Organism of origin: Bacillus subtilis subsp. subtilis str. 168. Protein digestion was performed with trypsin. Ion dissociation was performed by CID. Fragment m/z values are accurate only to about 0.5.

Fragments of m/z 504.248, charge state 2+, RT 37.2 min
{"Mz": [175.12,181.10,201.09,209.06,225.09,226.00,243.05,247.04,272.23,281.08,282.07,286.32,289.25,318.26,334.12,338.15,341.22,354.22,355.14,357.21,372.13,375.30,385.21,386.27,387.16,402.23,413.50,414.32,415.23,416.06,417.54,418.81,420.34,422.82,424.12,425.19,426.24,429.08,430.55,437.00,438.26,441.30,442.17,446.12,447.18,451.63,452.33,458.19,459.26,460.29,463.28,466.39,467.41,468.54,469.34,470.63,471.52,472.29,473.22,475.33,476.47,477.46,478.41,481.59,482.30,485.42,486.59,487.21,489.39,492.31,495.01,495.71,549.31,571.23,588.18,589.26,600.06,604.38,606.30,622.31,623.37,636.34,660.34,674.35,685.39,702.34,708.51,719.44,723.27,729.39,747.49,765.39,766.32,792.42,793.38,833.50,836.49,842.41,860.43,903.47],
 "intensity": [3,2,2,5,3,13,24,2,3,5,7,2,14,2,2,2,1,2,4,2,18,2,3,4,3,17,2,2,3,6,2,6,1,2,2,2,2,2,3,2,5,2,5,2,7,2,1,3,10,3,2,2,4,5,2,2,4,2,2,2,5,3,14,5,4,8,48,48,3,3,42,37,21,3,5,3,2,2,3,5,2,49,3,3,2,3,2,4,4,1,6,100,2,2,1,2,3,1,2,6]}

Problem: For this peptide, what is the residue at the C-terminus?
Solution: Arginine, R.

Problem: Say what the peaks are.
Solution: {"765.39": "y6", "636.34": "y5", "495.01": "precursor-H2O++", "243.05": "b2", "549.31": "y4", "372.13": "b3", "402.23": "y3", "289.25": "y2", "226.00": "b2-NH3", "459.26": "b4", "588.18": "b5-H2O", "442.17": "b4-NH3", "719.44": "b6", "355.14": "b3-NH3", "606.30": "b5", "460.29": "b4 13C", "702.34": "b6-NH3", "175.12": "y1", "385.21": "y3-NH3", "225.09": "b2-H2O", "766.32": "y6 13C"}

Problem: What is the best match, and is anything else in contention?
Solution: NQESFLNR (confidence 99%)

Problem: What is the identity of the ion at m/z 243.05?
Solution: m/z 243.05 is due to b2, that is, the first 2 residues (NQ), charge 1+.

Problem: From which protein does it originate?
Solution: Lactate utilization protein C (lutC, O32259), residues 8 to 15.